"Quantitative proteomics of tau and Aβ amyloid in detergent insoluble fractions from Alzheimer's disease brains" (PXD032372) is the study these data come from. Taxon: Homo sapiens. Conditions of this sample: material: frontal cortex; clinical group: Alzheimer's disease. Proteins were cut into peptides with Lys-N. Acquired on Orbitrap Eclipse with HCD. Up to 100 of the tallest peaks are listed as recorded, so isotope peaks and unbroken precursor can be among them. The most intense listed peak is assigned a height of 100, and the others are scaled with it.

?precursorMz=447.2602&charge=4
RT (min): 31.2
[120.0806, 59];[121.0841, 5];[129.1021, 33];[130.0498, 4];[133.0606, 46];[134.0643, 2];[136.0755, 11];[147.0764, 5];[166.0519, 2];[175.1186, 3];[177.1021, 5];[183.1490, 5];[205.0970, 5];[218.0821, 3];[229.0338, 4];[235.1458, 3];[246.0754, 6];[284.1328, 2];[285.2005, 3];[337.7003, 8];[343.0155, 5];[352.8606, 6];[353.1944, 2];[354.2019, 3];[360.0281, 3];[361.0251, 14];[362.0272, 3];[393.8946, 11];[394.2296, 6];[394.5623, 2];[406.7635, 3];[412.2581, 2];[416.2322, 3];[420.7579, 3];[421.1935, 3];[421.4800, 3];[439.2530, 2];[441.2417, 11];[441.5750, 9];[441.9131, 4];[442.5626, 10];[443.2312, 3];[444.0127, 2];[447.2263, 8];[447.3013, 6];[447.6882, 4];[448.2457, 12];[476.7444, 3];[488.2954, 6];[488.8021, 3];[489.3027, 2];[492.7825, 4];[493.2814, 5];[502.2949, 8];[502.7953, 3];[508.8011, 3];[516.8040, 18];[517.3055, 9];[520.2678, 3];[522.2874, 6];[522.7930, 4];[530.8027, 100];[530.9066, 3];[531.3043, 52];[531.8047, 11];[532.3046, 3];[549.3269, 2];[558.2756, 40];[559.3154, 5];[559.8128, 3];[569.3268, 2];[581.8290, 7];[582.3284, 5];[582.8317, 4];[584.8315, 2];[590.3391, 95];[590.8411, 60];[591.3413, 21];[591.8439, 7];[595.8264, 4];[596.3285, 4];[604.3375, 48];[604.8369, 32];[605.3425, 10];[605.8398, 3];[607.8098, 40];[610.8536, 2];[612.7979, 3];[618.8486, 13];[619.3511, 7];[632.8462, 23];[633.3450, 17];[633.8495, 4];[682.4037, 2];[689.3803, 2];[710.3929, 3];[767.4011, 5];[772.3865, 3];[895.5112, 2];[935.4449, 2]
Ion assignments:
y1 +Q	147.0764
y4 +NIK	502.2949
y8++	492.7825
y9++ +I	549.3269
y10++ +A	584.8315
b7	689.3803
y1-NH3	130.0498
y6-NH3	710.3929
b4-H2O	412.2581
Candidate: KLTSTSAITRQPNIKQ
ID confidence: strong
Modifications: none; Formula: C76H136N24O25; Precursor mass error: +0.5 ppm; Share of listed intensity explained: 3%; Bonds covered: 5 of 15; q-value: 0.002; Species: Homo sapiens; Order not shown by the fragments: K1-S6, T9-P12, N13-K15